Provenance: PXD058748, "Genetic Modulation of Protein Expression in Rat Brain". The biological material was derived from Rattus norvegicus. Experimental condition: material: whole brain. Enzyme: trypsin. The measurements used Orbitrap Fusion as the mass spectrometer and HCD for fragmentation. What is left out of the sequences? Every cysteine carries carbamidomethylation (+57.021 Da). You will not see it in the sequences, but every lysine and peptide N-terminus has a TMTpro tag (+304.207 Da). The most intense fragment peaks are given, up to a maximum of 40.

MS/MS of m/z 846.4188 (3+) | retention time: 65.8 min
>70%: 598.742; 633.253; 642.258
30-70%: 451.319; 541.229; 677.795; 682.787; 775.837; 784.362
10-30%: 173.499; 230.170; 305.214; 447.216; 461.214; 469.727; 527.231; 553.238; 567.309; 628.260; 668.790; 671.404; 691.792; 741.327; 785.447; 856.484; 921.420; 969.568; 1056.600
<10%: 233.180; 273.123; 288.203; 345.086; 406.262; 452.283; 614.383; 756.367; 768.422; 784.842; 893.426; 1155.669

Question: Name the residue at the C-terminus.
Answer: Lysine (K).

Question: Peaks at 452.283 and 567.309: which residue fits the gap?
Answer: Measured gap 115.026 versus residue mass 115.027: a match to aspartate (D).

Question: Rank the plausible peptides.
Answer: FDGCHCDSVVSLANGYK
ID confidence: secure, 99%

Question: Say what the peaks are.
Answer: 451.319 is y1, 614.383 is y2, 671.404 is y3, 785.447 is y4, 856.484 is y5, 969.568 is y6, 1056.600 is y7, 1155.669 is y8, 452.283 is b1, 567.309 is b2, 784.362 is b4, 921.420 is b5, 461.214 is b5^2+, 541.229 is b6^2+, 598.742 is b7^2+, 642.258 is b8^2+, 691.792 is b9^2+, 741.327 is b10^2+, 784.842 is b11^2+, 768.422 is y4-NH3, 633.253 is b8-H2O^2+, 682.787 is b9-H2O^2+, 775.837 is b11-H2O^2+, 756.367 is a4, 893.426 is a5, 305.214 is cleaved tag